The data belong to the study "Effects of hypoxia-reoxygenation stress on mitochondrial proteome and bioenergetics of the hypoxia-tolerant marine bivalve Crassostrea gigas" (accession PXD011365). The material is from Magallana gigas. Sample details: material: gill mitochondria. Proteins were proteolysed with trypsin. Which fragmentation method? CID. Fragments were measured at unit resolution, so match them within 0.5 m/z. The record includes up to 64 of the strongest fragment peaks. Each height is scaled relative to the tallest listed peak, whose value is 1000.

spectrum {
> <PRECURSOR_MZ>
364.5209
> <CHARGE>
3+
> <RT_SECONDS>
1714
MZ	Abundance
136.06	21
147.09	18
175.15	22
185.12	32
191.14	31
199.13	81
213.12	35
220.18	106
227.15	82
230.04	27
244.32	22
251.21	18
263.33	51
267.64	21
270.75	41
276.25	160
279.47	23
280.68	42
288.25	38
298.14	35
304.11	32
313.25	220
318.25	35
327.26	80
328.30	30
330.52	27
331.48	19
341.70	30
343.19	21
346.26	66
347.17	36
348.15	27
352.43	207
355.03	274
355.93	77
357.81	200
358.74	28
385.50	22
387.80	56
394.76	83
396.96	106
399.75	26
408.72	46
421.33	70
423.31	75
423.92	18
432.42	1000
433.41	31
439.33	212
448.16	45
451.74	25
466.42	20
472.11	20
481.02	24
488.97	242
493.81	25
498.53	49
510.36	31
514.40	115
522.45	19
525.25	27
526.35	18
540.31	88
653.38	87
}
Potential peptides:
1. SSHLDIYTR | 0.95
Elemental formula: C47H74N14O16 | Calculated monoisotopic mass: 1090.5407 Da | Share of listed intensity explained: 15% | Backbone bonds with an ion: 3 of 8 | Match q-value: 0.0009 | Residues the ladder does not order: S1-D5, T8-R9
Interpreted peaks:
immonium Y 136.06
y_3²⁺ 220.18
y_2 276.25
b_6²⁺ 327.26
y_3 439.33
b_5 540.31
b_6 653.38